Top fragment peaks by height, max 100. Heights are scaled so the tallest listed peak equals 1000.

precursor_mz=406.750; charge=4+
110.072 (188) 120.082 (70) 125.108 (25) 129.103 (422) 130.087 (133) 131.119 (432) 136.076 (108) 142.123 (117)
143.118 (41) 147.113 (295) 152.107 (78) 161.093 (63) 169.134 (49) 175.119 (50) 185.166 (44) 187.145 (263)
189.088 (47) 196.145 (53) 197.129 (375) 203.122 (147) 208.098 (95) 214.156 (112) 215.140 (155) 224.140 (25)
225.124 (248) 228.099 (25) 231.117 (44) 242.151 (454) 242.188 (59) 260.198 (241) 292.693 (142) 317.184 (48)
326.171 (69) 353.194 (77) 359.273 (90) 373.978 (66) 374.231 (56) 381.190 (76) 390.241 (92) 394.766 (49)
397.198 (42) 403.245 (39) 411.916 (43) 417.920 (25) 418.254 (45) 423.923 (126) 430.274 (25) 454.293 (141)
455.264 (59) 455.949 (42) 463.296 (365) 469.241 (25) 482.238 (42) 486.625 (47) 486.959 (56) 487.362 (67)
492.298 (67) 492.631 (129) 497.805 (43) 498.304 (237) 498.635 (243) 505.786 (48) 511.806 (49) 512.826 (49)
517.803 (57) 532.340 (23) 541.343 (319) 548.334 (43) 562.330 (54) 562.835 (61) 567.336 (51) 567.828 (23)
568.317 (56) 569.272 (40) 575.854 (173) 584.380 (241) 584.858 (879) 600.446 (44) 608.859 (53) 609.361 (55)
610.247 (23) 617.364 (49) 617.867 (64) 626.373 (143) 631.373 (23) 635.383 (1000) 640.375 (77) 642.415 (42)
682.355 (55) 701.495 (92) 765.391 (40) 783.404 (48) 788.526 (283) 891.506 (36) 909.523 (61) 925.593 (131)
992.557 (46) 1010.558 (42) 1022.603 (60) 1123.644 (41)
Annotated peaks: 147.113 is y1; 260.198 is y2; 487.362 is y4; 600.446 is y5; 701.495 is y6; 788.526 is y7; 394.766 is y7++; 925.593 is y8; 463.296 is y8++; 512.826 is y9++; 541.343 is y10++; 584.858 is y11++; 390.241 is y11+++; 635.383 is y12++; 423.923 is y12+++; 242.151 is b2; 129.103 is y1-H2O; 130.087 is y1-NH3; 242.188 is y2-H2O; 454.293 is y8-H2O++; 532.340 is y10-H2O++; 575.854 is y11-H2O++; 626.373 is y12-H2O++; 224.140 is b2-H2O; 225.124 is b2-NH3; 214.156 is a2; 161.093 is int. TS-CO; 187.145 is int. LT-CO; 189.088 is int. TS; 197.129 is int. LT-H2O; 215.140 is int. LT; 381.190 is int. SGVH; 110.072 is immonium H
Best candidate: LQLTSGVHSTIKVIK (prob. 99%)
Intensity explained: 60%
Neutral mass: 1622.971 Da
Stretches of unproven order: L1-Q2, K12-V13

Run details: Sample: Homo sapiens. The digestion used trypsin. Fragmentation was carried out by HCD.